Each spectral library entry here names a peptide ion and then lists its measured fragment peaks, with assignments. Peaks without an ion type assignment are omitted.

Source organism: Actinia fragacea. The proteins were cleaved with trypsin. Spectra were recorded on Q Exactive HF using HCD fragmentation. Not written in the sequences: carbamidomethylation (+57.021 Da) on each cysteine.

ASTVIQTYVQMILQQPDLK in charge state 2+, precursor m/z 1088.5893
129.103	8	y(1)-18
136.076	7	imm(Y)
147.113	11	y(1)
201.124	9	TV internal
213.087	11	PD internal
242.114	42	b(3)-18
242.150	16	IQ internal
257.125	7	QQ internal
260.125	19	b(3)
260.197	25	y(2)
326.172	6	PDL internal
331.199	13	a(4)
341.182	49	b(4)-18
359.193	43	b(4)
444.284	10	a(5)
454.266	17	b(5)-18
472.277	100	b(5)
492.246	7	QTYV internal
582.326	16	b(6)-18
583.308	24	b(6)-17
600.336	24	b(6)
683.370	7	b(7)-18
701.380	6	b(7)
710.381	6	y(6)-18
711.368	12	y(6)-17
728.393	20	y(6)
841.478	40	y(7)
846.434	12	b(8)-18
954.561	19	y(8)
963.509	6	b(9)
1085.601	21	y(9)
1196.637	12	y(10)-17
1213.659	28	y(10)
1312.728	33	y(11)
1475.791	22	y(12)
1576.842	26	b(14)
1687.877	11	b(15)-17
1704.893	18	b(15)
1817.983	7	y(15)
Assignment confidence: 0.99

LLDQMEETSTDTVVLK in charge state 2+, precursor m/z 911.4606
129.103	27	y(1)-18
130.087	18	y(1)-17
147.113	46	y(1)
199.181	86	a(2)
227.176	65	b(2)
229.119	14	LD internal
242.187	10	y(2)-18
244.093	70	DQ internal
260.197	50	y(2)
261.091	11	ME internal
342.203	40	b(3)
357.178	32	LDQ internal
359.265	38	y(3)
375.133	20	DQM internal
470.261	32	b(4)
488.218	17	LDQM internal
504.175	11	DQME internal
559.382	25	y(5)
601.302	17	b(5)
674.406	10	y(6)
731.855	14	y(13)-18(2+)
775.457	24	y(7)
862.488	51	y(8)
963.534	73	y(9)
1074.562	13	y(10)-18
1092.579	74	y(10)
1203.618	18	y(11)-18
1221.622	100	y(11)
1352.664	67	y(12)
1480.709	10	y(13)
1595.751	26	y(14)
Assignment confidence: 0.99

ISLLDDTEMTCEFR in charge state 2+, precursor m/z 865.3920
120.081	25	imm(F)
173.129	26	a(2)
175.119	15	y(1)
183.113	14	b(2)-18
201.123	49	b(2)
296.198	69	b(3)-18
314.208	23	b(3)
322.189	17	y(2)
611.261	18	y(4)
712.307	23	y(5)
843.348	33	y(6)
972.394	26	y(7)
1073.437	42	y(8)
1188.464	38	y(9)
1285.480	9	y(10)-18
1303.493	100	y(10)
1416.577	48	y(11)
1529.659	9	y(12)
Assignment confidence: 0.99

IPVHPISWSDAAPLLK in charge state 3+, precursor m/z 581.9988
110.072	71	imm(H)
129.103	28	y(1)-18
147.113	20	y(1)
159.092	100	imm(W)
183.150	33	a(2)
201.124	14	IS internal
203.066	11	SD internal
211.144	43	b(2)
235.119	14	HP internal
237.135	13	VH internal
246.124	12	SW-28 internal
260.198	32	y(2)
274.119	12	SW internal
324.229	22	PLL internal
334.188	53	PVH internal
353.220	13	AAPL internal
419.278	11	a(4)
447.272	34	b(4)
470.334	93	y(4)
541.372	36	y(5)
544.325	18	b(5)
612.406	54	y(6)
631.356	12	PVHPIS internal
657.409	13	b(6)
708.886	14	y(13)-18(2+)
726.426	19	b(7)-18
727.436	54	y(7)
744.437	22	b(7)
814.468	57	y(8)
1000.541	11	y(9)
1087.577	14	y(10)
1297.714	32	y(12)
Assignment confidence: 0.99